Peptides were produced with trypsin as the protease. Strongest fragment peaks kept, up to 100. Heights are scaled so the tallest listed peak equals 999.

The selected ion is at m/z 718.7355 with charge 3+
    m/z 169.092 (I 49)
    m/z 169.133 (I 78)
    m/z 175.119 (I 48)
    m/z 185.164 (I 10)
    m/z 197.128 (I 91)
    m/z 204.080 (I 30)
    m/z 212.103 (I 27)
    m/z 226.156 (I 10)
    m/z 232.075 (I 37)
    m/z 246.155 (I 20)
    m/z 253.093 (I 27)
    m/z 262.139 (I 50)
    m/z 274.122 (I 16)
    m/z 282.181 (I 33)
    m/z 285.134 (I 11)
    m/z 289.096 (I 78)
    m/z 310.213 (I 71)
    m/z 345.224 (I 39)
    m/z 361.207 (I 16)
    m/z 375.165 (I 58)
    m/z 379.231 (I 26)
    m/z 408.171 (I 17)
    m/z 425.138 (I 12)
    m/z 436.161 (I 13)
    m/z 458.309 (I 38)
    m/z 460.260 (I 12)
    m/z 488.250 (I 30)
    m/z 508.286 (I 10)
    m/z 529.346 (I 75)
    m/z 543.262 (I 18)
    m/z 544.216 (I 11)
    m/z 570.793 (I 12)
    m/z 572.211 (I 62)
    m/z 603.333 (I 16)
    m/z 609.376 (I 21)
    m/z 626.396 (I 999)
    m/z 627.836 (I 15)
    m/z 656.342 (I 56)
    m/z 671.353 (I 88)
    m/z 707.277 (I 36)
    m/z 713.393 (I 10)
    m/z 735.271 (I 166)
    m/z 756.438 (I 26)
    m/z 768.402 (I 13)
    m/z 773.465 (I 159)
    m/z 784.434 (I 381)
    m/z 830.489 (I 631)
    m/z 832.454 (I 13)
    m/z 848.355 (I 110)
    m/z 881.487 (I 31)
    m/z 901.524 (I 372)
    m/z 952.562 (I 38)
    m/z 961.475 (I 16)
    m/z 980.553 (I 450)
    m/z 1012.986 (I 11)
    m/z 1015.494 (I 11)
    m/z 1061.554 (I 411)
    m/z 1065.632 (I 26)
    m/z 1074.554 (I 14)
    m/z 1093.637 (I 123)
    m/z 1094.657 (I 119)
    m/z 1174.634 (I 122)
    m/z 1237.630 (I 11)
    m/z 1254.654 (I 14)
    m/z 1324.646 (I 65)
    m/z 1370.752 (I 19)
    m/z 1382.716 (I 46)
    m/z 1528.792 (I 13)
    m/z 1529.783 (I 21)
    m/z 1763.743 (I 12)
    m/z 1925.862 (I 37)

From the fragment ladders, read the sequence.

Precursor m/z 718.7355, charge 3+, neutral mass 2153.185 Da.

From the C-terminus, the y series, with water plus one proton (19.018) as its origin:
y1 175.119: +156.101 = R
y2 246.155: +71.036 = A
y3 345.224: +99.069 = V
y4 458.309: +113.085 = L/I
y5 529.346: +71.037 = A
y6 626.396: +97.050 = P
y7 773.465: +147.069 = F
y8 830.489: +57.024 = G
y9 901.524: +71.035 = A
y10 1061.554: +160.030 = C(+57.02)
y11 1174.634: +113.080 = L/I
y13 1370.752: +196.118 = possibly P + V (order not shown)
Intact peptide (MH+) less the final y ion: 783.44 = unidentified residues

The b ladder begins at 1.007 (a proton) and is read from the N-terminus:
b2 226.156: +225.149 = possibly K + P (order not shown)
b(n) 508.286: +282.130 = unidentified residues
b(n) 671.353: +163.067 = Y
b(n) 784.434: +113.081 = L/I
b(n) 881.487: +97.053 = P
b(n) 980.553: +99.066 = V
b(n) 1093.637: +113.084 = L/I
b(n) 1528.792: +435.155 = unidentified residues

What the steps support is [gap 225.149][gap 282.130]YLPVLC[Carbamidomethyl]AGFPALVAR; they leave the rest open. Each L may be isoleucine.

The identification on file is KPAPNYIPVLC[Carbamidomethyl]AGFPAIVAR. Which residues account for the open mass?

KP accounts for the 225.149 gap (calc. 225.148).
APN accounts for the 282.130 gap (calc. 282.133).
The whole peptide comes to 2153.182 Da, against 2153.185 measured.

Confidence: almost certain, 99%
Peaks accounted for:
ion	m/z
y1	175.12
y2	246.16
y3	345.22
y4	458.31
y5	529.35
y6	626.40
y7	773.47
y8	830.49
y9	901.52
y10	1061.55
y11	1174.63
y13	1370.75
b2	226.16
b5	508.29
b6	671.35
b7	784.43
b8	881.49
b9	980.55
b10	1093.64
b14	1528.79
y6-NH3	609.38
y7-NH3	756.44
a9	952.56
internal PV-CO	169.13
internal PV	197.13
internal C[Carbamidomethyl]A-CO	204.08
internal PN	212.10
internal C[Carbamidomethyl]A	232.08
internal LC[Carbamidomethyl]	274.12
internal PAI	282.18
internal C[Carbamidomethyl]AG	289.10
internal IPV	310.21
internal PNY	375.17
internal C[Carbamidomethyl]AGF	436.16
internal PNYI	488.25
internal PAPNYI	656.34
b14 13C	1529.78